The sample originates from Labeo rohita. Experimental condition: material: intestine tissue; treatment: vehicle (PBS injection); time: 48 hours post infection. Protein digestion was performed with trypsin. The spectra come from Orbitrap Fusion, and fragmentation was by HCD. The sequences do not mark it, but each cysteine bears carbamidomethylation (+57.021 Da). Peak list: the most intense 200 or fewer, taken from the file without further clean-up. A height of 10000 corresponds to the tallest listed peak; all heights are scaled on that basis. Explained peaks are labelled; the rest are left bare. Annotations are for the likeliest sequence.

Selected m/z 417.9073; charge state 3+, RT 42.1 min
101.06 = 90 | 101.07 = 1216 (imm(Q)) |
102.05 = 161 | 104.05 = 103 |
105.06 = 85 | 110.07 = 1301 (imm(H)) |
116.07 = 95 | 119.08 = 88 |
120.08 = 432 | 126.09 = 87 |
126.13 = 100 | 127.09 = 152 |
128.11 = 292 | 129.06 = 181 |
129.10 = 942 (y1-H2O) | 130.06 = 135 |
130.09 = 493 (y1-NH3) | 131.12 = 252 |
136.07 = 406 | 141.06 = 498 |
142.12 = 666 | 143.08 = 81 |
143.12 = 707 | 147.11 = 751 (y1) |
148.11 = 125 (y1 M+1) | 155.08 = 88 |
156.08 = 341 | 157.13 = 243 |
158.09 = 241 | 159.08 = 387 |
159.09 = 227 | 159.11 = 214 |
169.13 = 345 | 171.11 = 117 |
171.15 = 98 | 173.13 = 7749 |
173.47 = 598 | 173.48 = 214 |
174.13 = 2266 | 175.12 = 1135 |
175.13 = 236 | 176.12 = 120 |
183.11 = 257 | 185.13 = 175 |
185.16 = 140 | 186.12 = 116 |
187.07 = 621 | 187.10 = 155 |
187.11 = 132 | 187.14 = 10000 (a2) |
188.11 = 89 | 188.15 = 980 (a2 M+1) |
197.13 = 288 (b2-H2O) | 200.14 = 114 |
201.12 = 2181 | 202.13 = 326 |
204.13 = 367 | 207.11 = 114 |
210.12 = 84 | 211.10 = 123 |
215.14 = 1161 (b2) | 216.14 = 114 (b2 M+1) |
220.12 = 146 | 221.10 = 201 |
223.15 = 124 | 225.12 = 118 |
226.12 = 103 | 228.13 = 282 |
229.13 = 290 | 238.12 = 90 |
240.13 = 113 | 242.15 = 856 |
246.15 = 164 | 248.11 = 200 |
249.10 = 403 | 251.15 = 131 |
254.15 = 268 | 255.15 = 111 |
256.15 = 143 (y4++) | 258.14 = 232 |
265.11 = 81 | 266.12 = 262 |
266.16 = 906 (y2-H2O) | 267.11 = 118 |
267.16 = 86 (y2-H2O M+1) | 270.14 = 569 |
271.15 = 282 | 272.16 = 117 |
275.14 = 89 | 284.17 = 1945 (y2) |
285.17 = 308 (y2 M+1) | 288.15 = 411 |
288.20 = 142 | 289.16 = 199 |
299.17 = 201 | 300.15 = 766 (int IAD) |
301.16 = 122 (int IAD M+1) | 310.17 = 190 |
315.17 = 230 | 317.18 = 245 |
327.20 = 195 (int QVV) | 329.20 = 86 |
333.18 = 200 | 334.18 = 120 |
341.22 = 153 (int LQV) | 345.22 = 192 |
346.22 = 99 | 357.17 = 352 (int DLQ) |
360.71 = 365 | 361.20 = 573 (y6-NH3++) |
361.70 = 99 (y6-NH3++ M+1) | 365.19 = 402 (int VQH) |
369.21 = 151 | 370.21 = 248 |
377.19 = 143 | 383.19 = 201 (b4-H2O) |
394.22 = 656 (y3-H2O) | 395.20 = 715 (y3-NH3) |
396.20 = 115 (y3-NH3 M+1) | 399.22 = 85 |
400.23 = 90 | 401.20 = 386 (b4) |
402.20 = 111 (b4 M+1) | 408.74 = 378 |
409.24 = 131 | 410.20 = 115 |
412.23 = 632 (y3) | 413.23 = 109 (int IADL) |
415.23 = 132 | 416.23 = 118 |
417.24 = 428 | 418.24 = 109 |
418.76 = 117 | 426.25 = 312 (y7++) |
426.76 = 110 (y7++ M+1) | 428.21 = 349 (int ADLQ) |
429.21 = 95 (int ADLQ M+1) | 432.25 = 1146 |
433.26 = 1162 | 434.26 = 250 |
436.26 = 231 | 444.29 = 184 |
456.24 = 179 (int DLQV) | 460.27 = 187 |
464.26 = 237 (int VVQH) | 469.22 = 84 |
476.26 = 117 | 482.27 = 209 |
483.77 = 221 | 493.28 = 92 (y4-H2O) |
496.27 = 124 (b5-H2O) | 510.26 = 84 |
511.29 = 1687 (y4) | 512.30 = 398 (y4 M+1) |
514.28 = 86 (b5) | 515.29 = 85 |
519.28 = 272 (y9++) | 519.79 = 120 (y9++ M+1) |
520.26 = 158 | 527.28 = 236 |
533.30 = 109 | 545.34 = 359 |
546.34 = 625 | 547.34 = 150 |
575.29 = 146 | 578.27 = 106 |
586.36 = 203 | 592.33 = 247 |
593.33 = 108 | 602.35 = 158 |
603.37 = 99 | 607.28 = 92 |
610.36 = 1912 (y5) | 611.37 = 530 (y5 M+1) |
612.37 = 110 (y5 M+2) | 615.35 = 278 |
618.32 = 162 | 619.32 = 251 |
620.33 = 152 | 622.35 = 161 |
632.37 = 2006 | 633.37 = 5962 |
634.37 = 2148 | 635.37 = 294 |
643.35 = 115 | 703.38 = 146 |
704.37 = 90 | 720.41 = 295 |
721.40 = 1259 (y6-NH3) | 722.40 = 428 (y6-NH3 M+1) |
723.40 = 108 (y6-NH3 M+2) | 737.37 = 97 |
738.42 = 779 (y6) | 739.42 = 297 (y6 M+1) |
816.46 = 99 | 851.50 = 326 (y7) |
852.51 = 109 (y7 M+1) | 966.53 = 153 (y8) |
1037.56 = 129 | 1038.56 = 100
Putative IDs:
1) TIADLQVVQHK | 99%
Modified residues: none
Chemical formula: C55H94N16O17
Error: +1.4 ppm
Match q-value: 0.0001
Precursor neutral mass: 1250.700 Da
Probably mixed in: SISISVAR (2+), giving 175.12 y1 | 201.12 b2 | 246.15 y2 | 288.15 b3 | 345.22 y3 | 432.25 y4 | 545.34 y5 | 632.37 y6